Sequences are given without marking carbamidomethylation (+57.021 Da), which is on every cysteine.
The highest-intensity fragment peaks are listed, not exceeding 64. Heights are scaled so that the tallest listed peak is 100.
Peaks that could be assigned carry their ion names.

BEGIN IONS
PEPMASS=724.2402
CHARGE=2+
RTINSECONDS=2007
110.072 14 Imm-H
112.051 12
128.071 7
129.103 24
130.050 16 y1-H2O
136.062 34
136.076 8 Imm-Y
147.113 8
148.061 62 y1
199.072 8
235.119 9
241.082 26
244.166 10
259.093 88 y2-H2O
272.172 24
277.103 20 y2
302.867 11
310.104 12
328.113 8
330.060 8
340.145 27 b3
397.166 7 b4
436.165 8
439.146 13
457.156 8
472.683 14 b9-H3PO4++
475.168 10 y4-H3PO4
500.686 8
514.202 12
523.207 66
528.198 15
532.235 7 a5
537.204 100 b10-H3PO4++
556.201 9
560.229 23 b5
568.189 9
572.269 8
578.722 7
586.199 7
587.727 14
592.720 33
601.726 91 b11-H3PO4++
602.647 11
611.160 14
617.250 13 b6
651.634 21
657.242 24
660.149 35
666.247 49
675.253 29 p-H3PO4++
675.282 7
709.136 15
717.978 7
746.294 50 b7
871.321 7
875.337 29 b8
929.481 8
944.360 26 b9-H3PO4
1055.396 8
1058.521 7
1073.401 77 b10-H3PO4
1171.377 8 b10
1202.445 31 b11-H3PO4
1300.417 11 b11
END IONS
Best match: MAHGYGEES(+79.97)EEE
Conf.: firm
Modified residues: phosphorylation on S9
Molecular formula: C55H79N14O28PS
Calculated monoisotopic mass: 1446.4647 Da
Mass error: +0.8 ppm
Bond coverage: 8 of 11
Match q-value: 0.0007
Protein match: Secretogranin-1 (CHGB, P05060)
Species: Homo sapiens
Neutral mass: 1446.466 Da
Specificity: one end was not made by the enzyme
Order not fixed by the main ion series: M1-H3, S9-E10

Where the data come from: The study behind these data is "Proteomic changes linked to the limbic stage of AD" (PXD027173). The sample was taken from Homo sapiens. Experimental condition: material: brain tissue, entorhinal cortex; clinical group: Alzheimer's disease (Braak stage III-IV); extract: Fe(III)-IMAC phosphopeptide enrichment. Digested with trypsin. Precursors were fragmented using HCD; instrument: Q Exactive HF.